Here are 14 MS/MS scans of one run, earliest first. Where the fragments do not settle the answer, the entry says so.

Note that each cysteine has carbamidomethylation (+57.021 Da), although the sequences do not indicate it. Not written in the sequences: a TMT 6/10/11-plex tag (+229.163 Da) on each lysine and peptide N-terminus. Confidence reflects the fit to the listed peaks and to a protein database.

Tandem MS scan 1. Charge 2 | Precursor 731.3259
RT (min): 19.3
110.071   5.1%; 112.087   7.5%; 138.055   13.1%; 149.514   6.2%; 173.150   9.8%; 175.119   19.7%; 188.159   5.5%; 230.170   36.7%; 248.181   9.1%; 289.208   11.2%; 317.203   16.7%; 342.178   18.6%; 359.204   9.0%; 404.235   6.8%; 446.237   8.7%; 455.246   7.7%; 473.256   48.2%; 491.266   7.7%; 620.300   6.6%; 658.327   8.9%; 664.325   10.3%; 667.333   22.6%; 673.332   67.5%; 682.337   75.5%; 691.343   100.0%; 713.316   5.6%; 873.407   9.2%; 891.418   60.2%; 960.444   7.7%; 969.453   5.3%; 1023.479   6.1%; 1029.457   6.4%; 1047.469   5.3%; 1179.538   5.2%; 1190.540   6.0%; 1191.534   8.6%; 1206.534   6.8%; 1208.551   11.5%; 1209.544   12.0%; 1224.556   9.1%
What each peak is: 175.12 -> y1 +R | 359.20 -> y3 +PS | 446.24 -> y4 +S | 620.30 -> y6 +SS | 891.42 -> y9 +PSS | 317.20 -> b1 +S | 404.24 -> b2 +S | 342.18 -> y3-NH3 | 873.41 -> y9-H2O | 960.44 -> y10-H3PO4 | 1047.47 -> y11-H3PO4 | 473.26 -> b3-H3PO4 | 289.21 -> a1 | 682.34 -> prec-H3PO4 2+ | 112.09 -> immonium R-NH3 | 230.17 -> whole tag
ID: SSS[+79.9663]PSSSSSPSR
Confidence: 0.90
Other contenders: none close
Backbone bonds with an ion: 7 of 11; Protein match: Apoptotic chromatin condensation inducer in the nucleus (Acin1, Q9JIX8)

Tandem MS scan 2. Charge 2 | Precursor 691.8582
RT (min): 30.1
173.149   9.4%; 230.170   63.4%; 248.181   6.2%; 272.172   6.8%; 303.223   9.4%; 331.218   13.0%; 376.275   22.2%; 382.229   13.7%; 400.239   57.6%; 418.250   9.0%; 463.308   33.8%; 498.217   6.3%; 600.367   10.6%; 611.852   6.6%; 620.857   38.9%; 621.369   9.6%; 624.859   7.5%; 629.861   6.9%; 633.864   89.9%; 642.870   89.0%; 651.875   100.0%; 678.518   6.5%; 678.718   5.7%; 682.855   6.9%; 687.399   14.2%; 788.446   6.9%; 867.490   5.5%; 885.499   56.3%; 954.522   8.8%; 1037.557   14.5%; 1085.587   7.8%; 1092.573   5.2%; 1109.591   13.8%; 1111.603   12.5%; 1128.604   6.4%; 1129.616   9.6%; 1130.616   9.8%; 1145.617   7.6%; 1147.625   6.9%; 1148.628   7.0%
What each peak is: 376.28 -> y1 +K | 463.31 -> y2 +S | 600.37 -> y3 +H | 687.40 -> y4 +S | 788.45 -> y5 +T | 885.50 -> y6 +P | 331.22 -> b1 +T | 498.22 -> b2 +S[+79.9663] | 867.49 -> y6-H2O | 954.52 -> y7-H3PO4 | 400.24 -> b2-H3PO4 | 303.22 -> a1 | 642.87 -> prec-H3PO4 2+ | 682.86 -> prec-H2O 2+ | 230.17 -> whole tag
ID: TS[+79.9663]PTSHSK
Confidence: 0.99
Other contenders: none close
Backbone bonds with an ion: 7 of 7; Protein match: Telomere-associated protein RIF1 (Rif1, Q6PR54)

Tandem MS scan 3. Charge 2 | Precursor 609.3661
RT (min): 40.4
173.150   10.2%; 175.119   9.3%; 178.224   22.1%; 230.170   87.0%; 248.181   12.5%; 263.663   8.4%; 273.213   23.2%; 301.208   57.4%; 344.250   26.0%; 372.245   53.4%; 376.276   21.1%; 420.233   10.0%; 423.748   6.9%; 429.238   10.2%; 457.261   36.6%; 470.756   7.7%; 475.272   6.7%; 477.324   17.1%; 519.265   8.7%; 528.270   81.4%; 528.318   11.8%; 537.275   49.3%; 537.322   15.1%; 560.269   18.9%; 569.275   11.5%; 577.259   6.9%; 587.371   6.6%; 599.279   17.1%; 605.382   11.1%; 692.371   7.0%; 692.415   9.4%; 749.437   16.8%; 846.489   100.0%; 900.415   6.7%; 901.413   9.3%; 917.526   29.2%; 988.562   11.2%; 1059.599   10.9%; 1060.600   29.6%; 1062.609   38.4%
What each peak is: 376.28 -> y1 +K | 477.32 -> y2 +T | 605.38 -> y3 +Q | 692.42 -> y4 +S | 749.44 -> y5 +G | 846.49 -> y6 +P | 423.75 -> y6 2+ | 917.53 -> y7 +A | 301.21 -> b1 +A | 372.25 -> b2 +A | 587.37 -> y3-H2O | 273.21 -> a1 | 344.25 -> a2 | 230.17 -> whole tag
ID: AAPGSQTK
Confidence: 0.99
Other contenders: none close
Backbone bonds with an ion: 7 of 7; Protein match: Craniofacial development protein 1 (Cfdp1, O88271)

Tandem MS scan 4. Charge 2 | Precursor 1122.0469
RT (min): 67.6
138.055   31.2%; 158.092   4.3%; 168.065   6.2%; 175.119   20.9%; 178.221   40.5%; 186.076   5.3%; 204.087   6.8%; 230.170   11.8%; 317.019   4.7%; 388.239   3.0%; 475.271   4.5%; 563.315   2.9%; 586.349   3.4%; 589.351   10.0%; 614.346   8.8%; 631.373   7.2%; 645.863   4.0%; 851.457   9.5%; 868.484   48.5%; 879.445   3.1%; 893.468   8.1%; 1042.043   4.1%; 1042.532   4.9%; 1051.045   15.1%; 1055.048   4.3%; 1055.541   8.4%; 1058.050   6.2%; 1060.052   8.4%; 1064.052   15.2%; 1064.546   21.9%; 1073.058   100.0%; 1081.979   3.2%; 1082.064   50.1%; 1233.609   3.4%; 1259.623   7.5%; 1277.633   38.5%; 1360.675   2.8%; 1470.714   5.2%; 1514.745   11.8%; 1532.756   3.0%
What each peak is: 175.12 -> y1 +R | 563.32 -> y5 | 893.47 -> y9 | 1277.63 -> y13 | 388.24 -> b2 +GT | 475.27 -> b3 +S | 631.37 -> b4 +R | 158.09 -> y1-NH3 | 1259.62 -> y13-H2O | 1360.68 -> y14-H3PO4 | 1514.75 -> y16-H3PO4 | 879.45 -> y18-H3PO4 2+ | 614.35 -> b4-NH3 | 868.48 -> b7-H3PO4 | 1073.06 -> prec-H3PO4 2+ | 230.17 -> whole tag
ID: GTSRPGT[+79.9663]PSAEAASTSSTLR
Confidence: 0.90
Other contenders: none close
Backbone bonds with an ion: 7 of 19; Protein match: General transcription factor IIF subunit 1 (Gtf2f1, Q3THK3)

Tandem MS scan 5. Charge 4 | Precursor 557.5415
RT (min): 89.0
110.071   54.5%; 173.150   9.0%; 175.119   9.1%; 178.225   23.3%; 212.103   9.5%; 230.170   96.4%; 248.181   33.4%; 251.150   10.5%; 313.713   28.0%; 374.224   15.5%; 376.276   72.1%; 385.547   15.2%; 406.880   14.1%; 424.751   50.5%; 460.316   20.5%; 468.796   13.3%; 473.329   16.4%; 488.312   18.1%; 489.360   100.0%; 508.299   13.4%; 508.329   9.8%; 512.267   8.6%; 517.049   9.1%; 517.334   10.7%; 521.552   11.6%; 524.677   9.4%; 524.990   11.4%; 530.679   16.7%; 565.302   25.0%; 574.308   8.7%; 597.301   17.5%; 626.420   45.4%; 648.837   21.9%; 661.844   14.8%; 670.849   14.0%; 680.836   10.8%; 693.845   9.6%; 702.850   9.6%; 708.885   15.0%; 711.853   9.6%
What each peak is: 376.28 -> y1 +K | 489.36 -> y2 +L | 626.42 -> y3 +H | 313.71 -> y3 2+ | 468.80 -> y6 2+ +PNV | 512.27 -> b6 2+ | 597.30 -> b8-H3PO4 2+ | 702.85 -> b10-H3PO4 2+ | 110.07 -> immonium H | 230.17 -> whole tag
ID: YRNNVM[+15.9949]TS[+79.9663]PNVHLK
Confidence: 0.75
Other contenders: YRNNVM[+15.9949]T[+79.9663]SPNVHLK (confidence 0.10)
Protein match: Centromere protein C (Cenpc, P49452)

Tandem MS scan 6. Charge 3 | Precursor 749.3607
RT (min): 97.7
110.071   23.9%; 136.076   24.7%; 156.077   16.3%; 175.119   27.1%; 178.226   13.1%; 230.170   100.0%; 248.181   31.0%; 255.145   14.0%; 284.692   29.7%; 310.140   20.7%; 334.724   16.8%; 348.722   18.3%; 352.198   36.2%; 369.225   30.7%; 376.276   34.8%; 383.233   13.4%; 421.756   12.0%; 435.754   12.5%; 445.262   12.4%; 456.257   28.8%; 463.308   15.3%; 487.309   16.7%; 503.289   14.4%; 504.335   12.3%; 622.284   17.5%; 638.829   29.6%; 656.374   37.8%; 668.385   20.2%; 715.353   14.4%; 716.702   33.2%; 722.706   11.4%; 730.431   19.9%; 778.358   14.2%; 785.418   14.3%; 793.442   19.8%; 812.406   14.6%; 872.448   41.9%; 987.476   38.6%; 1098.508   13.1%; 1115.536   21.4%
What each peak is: 175.12 -> y1 +R | 369.23 -> y3 +PP | 456.26 -> y4 +S | 656.37 -> y6 +SL | 785.42 -> y7 +E | 872.45 -> y8 +S | 987.48 -> y9 +D | 1115.54 -> y10 +Q | 255.15 -> y2-NH3 | 352.20 -> y3-NH3 | 1098.51 -> y10-NH3 | 284.69 -> b3-H3PO4 2+ | 348.72 -> b4-H3PO4 2+ | 435.75 -> b6-H3PO4 2+ | 638.83 -> b9-H3PO4 2+ | 716.70 -> prec-H3PO4 3+ | 136.08 -> immonium Y | 230.17 -> whole tag
ID: RLS[+79.9663]QSSYQDSESLSPPR
Confidence: 0.95
Other contenders: none close
Backbone bonds with an ion: 8 of 16; Protein match: Lamina-associated polypeptide 2, isoforms alpha/zeta (Tmpo, Q61033)

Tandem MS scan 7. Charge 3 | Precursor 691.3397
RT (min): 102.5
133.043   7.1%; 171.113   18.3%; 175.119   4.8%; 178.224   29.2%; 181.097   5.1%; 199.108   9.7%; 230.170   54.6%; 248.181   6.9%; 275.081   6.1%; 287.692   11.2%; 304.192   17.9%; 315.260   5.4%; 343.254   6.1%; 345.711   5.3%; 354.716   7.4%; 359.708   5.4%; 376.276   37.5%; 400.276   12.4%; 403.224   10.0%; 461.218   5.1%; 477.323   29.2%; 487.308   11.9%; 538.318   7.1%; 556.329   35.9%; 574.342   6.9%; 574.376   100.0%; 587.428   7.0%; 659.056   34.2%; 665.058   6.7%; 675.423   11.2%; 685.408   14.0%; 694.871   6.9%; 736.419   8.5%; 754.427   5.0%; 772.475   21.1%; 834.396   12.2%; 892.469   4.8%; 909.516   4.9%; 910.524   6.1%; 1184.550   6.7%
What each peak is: 376.28 -> y1 +K | 477.32 -> y2 +T | 574.38 -> y3 +P | 287.69 -> y3 2+ | 675.42 -> y4 +T | 772.48 -> y5 +P | 343.25 -> b1 +L | 400.28 -> b2 +G | 487.31 -> b3 +S | 556.33 -> b4-H3PO4 | 754.43 -> b6-H3PO4 | 834.40 -> b6-H2O | 315.26 -> a1 | 171.11 -> int PT-CO | 181.10 -> int PT-H2O | 199.11 -> int PT | 275.08 -> int CN | 133.04 -> immonium C(cam) | 230.17 -> whole tag
ID: LGSS[+79.9663]PTSSCNPTPTK
Confidence: 0.75
Other contenders: LGSSPT[+79.9663]SSCNPTPTK (confidence 0.10); LGSSPTSS[+79.9663]CNPTPTK (confidence 0.05); LGSSPTS[+79.9663]SCNPTPTK (confidence 0.05)
Protein match: Cytospin-B (Specc1, Q5SXY1)

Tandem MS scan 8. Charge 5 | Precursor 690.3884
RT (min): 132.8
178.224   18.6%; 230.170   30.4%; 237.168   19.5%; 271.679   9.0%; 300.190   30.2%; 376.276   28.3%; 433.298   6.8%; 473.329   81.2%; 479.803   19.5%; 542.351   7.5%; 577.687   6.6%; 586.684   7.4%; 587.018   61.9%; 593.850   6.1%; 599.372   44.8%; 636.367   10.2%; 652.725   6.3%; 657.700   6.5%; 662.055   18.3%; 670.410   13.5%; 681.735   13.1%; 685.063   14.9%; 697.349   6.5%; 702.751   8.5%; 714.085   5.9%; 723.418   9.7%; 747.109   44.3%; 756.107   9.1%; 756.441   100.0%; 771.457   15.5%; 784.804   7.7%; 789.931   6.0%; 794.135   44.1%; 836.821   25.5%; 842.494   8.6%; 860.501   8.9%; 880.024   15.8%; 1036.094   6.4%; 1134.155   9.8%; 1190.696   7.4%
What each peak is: 376.28 -> y1 +K | 473.33 -> y2 +P | 237.17 -> y2 2+ | 697.35 -> y4 +GS[+79.9663] | 479.80 -> b4 2+ | 593.85 -> b6 2+ +PM | 880.02 -> b9 2+ +QSK | 587.02 -> b9 3+ | 662.06 -> b11 3+ +PQ | 1036.09 -> b12 2+ +S | 723.42 -> b13 3+ +P | 1134.16 -> b14 2+ +V | 756.44 -> b14 3+ | 1190.70 -> b15 2+ +I | 794.14 -> b15 3+ | 836.82 -> b16 3+ +Q | 860.50 -> b17 3+ +A | 542.35 -> y3-H3PO4 | 271.68 -> y3-H3PO4 2+ | 599.37 -> y4-H3PO4 | 300.19 -> y4-H3PO4 2+ | 670.41 -> y5-H3PO4 | 771.46 -> y6-H3PO4 | 842.49 -> y7-H3PO4 | 230.17 -> whole tag
ID: ELEKPMQSKPQSPVIQATAGS[+79.9663]PK
Confidence: 0.99
Other contenders: none close
Backbone bonds with an ion: 13 of 22; Protein match: Brefeldin A-inhibited guanine nucleotide-exchange protein 2 (Arfgef2, A2A5R2)

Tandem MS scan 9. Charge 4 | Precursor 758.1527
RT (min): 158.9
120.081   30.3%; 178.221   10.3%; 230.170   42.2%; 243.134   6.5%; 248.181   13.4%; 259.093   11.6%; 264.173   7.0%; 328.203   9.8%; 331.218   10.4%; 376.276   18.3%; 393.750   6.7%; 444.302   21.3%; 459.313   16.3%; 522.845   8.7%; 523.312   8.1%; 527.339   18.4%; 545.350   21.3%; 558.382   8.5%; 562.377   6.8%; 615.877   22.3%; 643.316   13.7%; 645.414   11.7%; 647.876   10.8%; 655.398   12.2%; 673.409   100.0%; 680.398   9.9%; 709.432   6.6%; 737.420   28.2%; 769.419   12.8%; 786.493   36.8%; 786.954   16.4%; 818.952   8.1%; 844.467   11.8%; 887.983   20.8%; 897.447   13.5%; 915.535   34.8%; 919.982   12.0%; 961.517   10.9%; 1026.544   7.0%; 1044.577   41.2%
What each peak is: 376.28 -> y1 +K | 523.31 -> y2 +M[+15.9949] | 647.88 -> y7 2+ | 769.42 -> y9 2+ +NE | 818.95 -> y10 2+ +V | 919.98 -> y12 2+ +SD | 331.22 -> b1 +T | 444.30 -> b2 +I | 545.35 -> b3 +T | 673.41 -> b4 +Q | 786.49 -> b5 +I | 915.54 -> b6 +E | 1044.58 -> b7 +E | 459.31 -> y2-CH4SO | 558.38 -> y3-CH4SO | 615.88 -> y7-CH4SO 2+ | 737.42 -> y9-CH4SO 2+ | 786.95 -> y10-CH4SO 2+ | 887.98 -> y12-CH4SO 2+ | 527.34 -> b3-H2O | 655.40 -> b4-H2O | 645.41 -> a4 | 243.13 -> int IE | 259.09 -> int EE | 120.08 -> immonium F | 230.17 -> whole tag
ID: TITQIEEFSDVNEGEKEVM[+15.9949]K
Confidence: 0.99
Other contenders: none close
Backbone bonds with an ion: 13 of 19; Protein match: Polycomb protein Suz12 (Suz12, Q80U70)

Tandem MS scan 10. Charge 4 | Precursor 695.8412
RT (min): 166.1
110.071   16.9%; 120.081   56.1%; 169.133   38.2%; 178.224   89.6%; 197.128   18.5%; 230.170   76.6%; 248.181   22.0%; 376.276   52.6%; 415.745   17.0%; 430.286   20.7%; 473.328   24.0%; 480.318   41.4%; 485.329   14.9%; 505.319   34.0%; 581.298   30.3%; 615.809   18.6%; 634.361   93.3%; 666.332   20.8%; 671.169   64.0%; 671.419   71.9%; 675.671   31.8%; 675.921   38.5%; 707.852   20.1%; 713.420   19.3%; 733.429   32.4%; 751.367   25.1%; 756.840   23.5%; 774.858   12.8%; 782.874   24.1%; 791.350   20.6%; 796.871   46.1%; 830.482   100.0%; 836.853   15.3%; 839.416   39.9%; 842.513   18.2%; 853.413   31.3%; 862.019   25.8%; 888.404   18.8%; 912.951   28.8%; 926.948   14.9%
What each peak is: 376.28 -> y1 +K | 505.32 -> y2 +E | 634.36 -> y3 +E | 733.43 -> y4 +V | 830.48 -> y5 +P | 415.75 -> y5 2+ | 581.30 -> b9 2+ | 615.81 -> b10-H3PO4 2+ | 666.33 -> b11-H3PO4 2+ | 756.84 -> b12-H2O 2+ | 796.87 -> b13-H3PO4 2+ | 836.85 -> b13-H2O 2+ | 853.41 -> b14-H3PO4 2+ | 926.95 -> b15-H3PO4 2+ | 169.13 -> int PV-CO | 197.13 -> int PV | 120.08 -> immonium F | 230.17 -> whole tag
ID: GSCGLSRVDS[+79.9663]TTCLFPVEEK
Confidence: 0.70
Other contenders: GS[+79.9663]CGLSRVDSTTCLFPVEEK (confidence 0.15); GSCGLS[+79.9663]RVDSTTCLFPVEEK (confidence 0.10)
Protein match: Glutamine--fructose-6-phosphate aminotransferase [isomerizing] 1 (Gfpt1, P47856)

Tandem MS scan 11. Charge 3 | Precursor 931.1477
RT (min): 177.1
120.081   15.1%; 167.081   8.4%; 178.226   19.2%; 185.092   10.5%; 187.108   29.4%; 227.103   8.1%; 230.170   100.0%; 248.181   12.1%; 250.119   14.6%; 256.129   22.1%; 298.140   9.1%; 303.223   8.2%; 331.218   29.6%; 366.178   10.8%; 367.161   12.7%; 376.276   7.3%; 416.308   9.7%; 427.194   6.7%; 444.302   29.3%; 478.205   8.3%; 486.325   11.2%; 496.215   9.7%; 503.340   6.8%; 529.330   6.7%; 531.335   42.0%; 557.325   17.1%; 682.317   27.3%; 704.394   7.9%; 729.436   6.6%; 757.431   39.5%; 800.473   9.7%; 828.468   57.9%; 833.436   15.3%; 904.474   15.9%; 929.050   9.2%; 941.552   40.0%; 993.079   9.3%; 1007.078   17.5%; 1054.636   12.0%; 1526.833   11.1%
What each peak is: 187.11 -> y2 +PA | 331.22 -> b1 +T | 444.30 -> b2 +I | 531.34 -> b3 +S | 757.43 -> b5 +PE | 828.47 -> b6 +A | 941.55 -> b7 +L | 1054.64 -> b8 +L | 1526.83 -> b12 | 256.13 -> y3-H3PO4 | 682.32 -> y8-H3PO4 | 303.22 -> a1 | 416.31 -> a2 | 503.34 -> a3 | 729.44 -> a5 | 800.47 -> a6 | 167.08 -> int SP-H2O | 185.09 -> int SP | 227.10 -> int PE | 298.14 -> int PEA | 427.19 -> int PGGSQ | 486.33 -> int KQ | 230.17 -> whole tag
ID: TISPEALLTQQDKQPGGSQS[+79.9663]PA
Confidence: 0.90
Other contenders: TISPEALLTQQDKQPGGS[+79.9663]QSPA (confidence 0.05)
Backbone bonds with an ion: 9 of 21; Protein match: Mitotic checkpoint serine/threonine-protein kinase BUB1 beta (Bub1b, Q9Z1S0)

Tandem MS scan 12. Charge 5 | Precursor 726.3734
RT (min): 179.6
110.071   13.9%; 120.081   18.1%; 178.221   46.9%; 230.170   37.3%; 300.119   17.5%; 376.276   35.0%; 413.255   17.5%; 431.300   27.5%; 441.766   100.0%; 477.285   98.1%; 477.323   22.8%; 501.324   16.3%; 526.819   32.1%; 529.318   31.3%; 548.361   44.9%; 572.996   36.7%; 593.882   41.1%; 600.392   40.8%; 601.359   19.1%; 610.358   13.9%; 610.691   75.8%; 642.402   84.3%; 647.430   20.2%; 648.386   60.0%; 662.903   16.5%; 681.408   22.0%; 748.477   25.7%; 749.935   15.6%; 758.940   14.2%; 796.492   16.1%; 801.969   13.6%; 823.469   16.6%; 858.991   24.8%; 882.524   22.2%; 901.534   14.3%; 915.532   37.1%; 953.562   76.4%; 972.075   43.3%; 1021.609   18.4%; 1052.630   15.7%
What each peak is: 376.28 -> y1 +K | 431.30 -> y4 2+ +KGA | 593.88 -> y7 2+ +PLD | 529.32 -> b3 +EGL | 642.40 -> b4 +L | 758.94 -> y11-H3PO4 2+ | 501.32 -> a3 | 120.08 -> immonium F | 230.17 -> whole tag
ID: EGLLPASDQEAGGPSDIFSSSS[+79.9663]PLDKGAK
Confidence: 0.20
Other contenders: EGLLPASDQEAGGPSDIFS[+79.9663]SSSPLDKGAK (confidence 0.10); EGLLPASDQEAGGPSDIFSS[+79.9663]SSPLDKGAK (confidence 0.10); EGLLPAS[+79.9663]DQEAGGPSDIFSSSSPLDKGAK (confidence 0.10); other (confidence 0.50)

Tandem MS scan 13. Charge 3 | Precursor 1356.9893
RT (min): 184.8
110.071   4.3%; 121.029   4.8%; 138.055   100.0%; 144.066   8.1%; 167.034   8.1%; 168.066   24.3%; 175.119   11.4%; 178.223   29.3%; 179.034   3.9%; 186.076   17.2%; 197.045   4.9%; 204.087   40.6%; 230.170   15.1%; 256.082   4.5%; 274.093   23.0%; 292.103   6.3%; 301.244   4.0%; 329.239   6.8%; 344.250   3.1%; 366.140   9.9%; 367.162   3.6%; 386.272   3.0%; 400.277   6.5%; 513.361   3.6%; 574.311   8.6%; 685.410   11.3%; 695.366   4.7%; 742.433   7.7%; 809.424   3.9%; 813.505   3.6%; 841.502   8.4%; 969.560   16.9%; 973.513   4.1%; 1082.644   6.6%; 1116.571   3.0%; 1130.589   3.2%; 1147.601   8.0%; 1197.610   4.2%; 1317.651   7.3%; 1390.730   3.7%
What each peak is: 175.12 -> y1 +R | 574.31 -> y10 2+ | 329.24 -> b1 +V | 400.28 -> b2 +A | 513.36 -> b3 +L | 685.41 -> b5 +GD | 742.43 -> b6 +G | 841.50 -> b7 +V | 969.56 -> b8 +Q | 1082.64 -> b9 +L | 1130.59 -> y10-NH3 | 301.24 -> a1 | 813.51 -> a7 | 367.16 -> int PPGD | 230.17 -> whole tag
ID: VALGDGVQLPPGDYSTT[+79.9663]PGGTLFSTT[+79.9663]PGGTRIIYDR
Confidence: 0.10
Other contenders: VALGDGVQLPPGDYSTTPGGTLFS[+79.9663]TT[+79.9663]PGGTRIIYDR (confidence 0.10); VALGDGVQLPPGDYS[+79.9663]TTPGGTLFSTT[+79.9663]PGGTRIIYDR (confidence 0.05); VALGDGVQLPPGDYSTT[+79.9663]PGGTLFS[+79.9663]TTPGGTRIIYDR (confidence 0.05); other (confidence 0.70)

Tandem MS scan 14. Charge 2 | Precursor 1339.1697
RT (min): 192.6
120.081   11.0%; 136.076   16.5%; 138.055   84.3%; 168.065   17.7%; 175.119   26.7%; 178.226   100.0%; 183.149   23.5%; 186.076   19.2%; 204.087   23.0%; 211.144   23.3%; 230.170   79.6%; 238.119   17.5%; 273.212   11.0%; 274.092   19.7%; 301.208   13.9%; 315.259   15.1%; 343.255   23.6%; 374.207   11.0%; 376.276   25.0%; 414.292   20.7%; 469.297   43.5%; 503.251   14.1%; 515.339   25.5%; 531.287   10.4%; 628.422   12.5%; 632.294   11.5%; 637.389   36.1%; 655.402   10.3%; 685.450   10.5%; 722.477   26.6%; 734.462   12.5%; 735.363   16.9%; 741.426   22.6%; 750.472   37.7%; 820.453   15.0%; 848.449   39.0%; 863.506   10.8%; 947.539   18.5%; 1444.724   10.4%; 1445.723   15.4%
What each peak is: 376.28 -> y1 +K | 734.46 -> y5 | 863.51 -> y6 +E | 343.26 -> b1 +L | 414.29 -> b2 +A | 515.34 -> b3 +T | 628.42 -> b4 +L | 947.54 -> b7 +FGD | 315.26 -> a1 | 120.08 -> immonium F | 230.17 -> whole tag
ID: LATLFGDVEDLT[+79.9663]DDEVATSK
Confidence: 0.90
Other contenders: none close
Backbone bonds with an ion: 8 of 19; Protein match: Protein MCM10 homolog (Mcm10, Q0VBD2)

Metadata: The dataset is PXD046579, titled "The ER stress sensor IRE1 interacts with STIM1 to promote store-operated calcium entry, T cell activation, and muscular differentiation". The material is from Mus musculus. Lysis, trypsin digestion, TMT labelling, pooling, Fe-NTA phosphopeptide enrichment; nanoLC C18 180 min gradient on Orbitrap Fusion Lumos, DDA with HCD MS2 in Orbitrap. Sample conditions: strain: mouse embryonic fibroblasts; material: cells; medium: 25 mM glucose medium; extract: Fe-NTA phosphopeptide enrichment; mixed genotypes: IRE1 knockout and IRE1 knockout with IRE1-HA re-expression. Cleaved with trypsin. MS/MS on Orbitrap Fusion Lumos, fragmentation by HCD.